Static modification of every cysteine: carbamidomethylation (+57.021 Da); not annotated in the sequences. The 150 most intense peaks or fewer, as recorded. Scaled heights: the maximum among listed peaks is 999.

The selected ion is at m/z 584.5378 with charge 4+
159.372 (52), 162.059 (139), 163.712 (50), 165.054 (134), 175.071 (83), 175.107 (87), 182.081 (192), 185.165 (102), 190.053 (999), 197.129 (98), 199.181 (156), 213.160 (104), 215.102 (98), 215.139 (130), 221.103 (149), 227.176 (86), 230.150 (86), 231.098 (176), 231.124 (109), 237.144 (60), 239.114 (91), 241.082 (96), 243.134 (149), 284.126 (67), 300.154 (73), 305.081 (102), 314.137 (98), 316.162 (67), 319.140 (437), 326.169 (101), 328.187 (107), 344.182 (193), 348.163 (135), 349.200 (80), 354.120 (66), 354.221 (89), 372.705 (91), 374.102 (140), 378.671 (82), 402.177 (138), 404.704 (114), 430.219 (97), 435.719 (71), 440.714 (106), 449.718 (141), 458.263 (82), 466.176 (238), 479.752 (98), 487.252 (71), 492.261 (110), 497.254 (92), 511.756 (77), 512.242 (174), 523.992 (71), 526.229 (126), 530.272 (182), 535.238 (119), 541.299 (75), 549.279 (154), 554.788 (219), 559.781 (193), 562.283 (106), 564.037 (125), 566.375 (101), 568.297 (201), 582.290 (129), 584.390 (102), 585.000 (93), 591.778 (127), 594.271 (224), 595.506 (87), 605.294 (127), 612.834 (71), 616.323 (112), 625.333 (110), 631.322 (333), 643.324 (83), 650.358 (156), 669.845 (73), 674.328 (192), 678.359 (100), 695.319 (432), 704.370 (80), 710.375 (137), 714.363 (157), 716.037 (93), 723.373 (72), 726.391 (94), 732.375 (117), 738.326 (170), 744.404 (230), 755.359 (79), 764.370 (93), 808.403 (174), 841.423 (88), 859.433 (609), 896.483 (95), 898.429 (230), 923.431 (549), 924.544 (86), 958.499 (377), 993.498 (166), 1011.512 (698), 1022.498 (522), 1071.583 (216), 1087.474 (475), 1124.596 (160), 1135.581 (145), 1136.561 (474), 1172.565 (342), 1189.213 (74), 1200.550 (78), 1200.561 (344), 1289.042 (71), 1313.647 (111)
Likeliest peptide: (+42.01)-M(+15.99)DSVKHTTEIIVDLTKM(+15.99)HY, 99%
PTMs: acetylation on the N-terminus, oxidation on M1 and oxidation on M17 | Calculated monoisotopic mass: 2334.1236 Da | Share of listed intensity explained: 56% | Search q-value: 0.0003 | Protein: Sphingosine-1-phosphate lyase (spl-1, Q9Y194)
Peak labels: 162.059 -> a1; 182.081 -> y1; 190.053 -> b1; 241.082 -> b2-CH4SO; 305.081 -> b2; 316.162 -> y5-CH4SO++; 319.140 -> y2; 326.169 -> int. TEI-H2O; 328.187 -> int. IVD; 344.182 -> int. TEI; 348.163 -> y5++; 372.705 -> y6-CH4SO++; 374.102 -> b3-H2O; 378.671 -> b6++; 402.177 -> y3-CH4SO; 404.704 -> y6++; 458.263 -> int. DLTK; 466.176 -> y3; 479.752 -> y8-CH4SO++; 511.756 -> y8++; 530.272 -> y4-CH4SO; 535.238 -> b9-H2O++; 559.781 -> y9-NH3++; 568.297 -> y9++; 591.778 -> b10-H2O++; 594.271 -> y4; 616.323 -> y10-NH3++; 631.322 -> y5-CH4SO; 695.319 -> y5; 716.037 -> y18+++; 738.326 -> b6-H2O; 744.404 -> y6-CH4SO; 764.370 -> b13++; 808.403 -> y6; 859.433 -> y7-CH4SO; 923.431 -> y7; 958.499 -> y8-CH4SO; 1022.498 -> y8; 1071.583 -> y9-CH4SO; 1087.474 -> b9; 1135.581 -> y9; 1136.561 -> b10-CH4SO; 1172.565 -> a10; 1200.561 -> b10; 1313.647 -> b11

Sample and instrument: Material from Caenorhabditis elegans was analysed. Conditions of this sample: strain: syp-4::ha(ie29); gfp::cosa-1(meIs8); genotype: HA-tagged SYP-4, GFP-tagged COSA-1; material: meiotic nuclei from germline; time: young adult (48 hours after L1); medium: peptone-enriched nematode growth medium with E. coli OP50; treatment: bait: anti-HA antibody (SYP-4::HA); extract: anti-HA immunoprecipitation, in-gel digestion. The proteins underwent chymotrypsin digestion.